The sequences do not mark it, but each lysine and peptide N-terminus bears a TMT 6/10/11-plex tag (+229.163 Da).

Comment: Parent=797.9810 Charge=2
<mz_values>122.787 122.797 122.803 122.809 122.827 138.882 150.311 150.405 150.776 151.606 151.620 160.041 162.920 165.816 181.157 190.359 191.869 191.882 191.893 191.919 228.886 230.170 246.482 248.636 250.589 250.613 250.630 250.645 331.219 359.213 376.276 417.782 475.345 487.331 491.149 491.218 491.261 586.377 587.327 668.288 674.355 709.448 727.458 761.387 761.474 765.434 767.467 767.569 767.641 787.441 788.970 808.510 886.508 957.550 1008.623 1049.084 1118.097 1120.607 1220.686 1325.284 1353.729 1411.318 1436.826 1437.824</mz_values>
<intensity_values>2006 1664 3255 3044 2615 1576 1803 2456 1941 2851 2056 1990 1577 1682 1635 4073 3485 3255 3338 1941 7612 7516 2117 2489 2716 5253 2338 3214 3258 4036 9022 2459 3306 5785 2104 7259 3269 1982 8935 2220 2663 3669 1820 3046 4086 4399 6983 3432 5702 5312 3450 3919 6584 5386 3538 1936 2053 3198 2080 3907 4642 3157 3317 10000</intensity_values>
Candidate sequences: {"EIDSIVAYVK": 0.99}
PTMs: only the fixed ones
Elemental formula: C68[13C]8H125N13[15N]2O21
Monoisotopic mass: 1593.9384 Da
Share of listed intensity explained: 32%
Cleavages seen: 8 of 9
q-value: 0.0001
Observed mass: 1593.947 Da
Peak labels: {"376.276": "y1", "475.345": "y2", "709.448": "y4", "808.510": "y5", "1008.623": "y7", "359.213": "b1", "587.327": "b3", "674.355": "b4", "787.441": "b5", "886.508": "b6", "957.550": "b7", "1120.607": "b8", "331.219": "a1", "788.970": "prec-H2O++", "230.170": "intact tag"}

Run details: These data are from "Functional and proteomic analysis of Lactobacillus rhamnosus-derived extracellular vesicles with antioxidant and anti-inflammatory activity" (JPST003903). Sample organism: Lacticaseibacillus rhamnosus. The sample: strain: BS-Pro-8 (KCTC 15876BP); material: bacterial vesicles (extracellular vesicles and cell-derived vesicles, pooled); method: TMT 6-plex, nano-LC C18, Orbitrap Exploris 480; tmt channels: extracellular vesicles and cell-derived vesicles. The digest was prepared with trypsin. Fragmentation by HCD.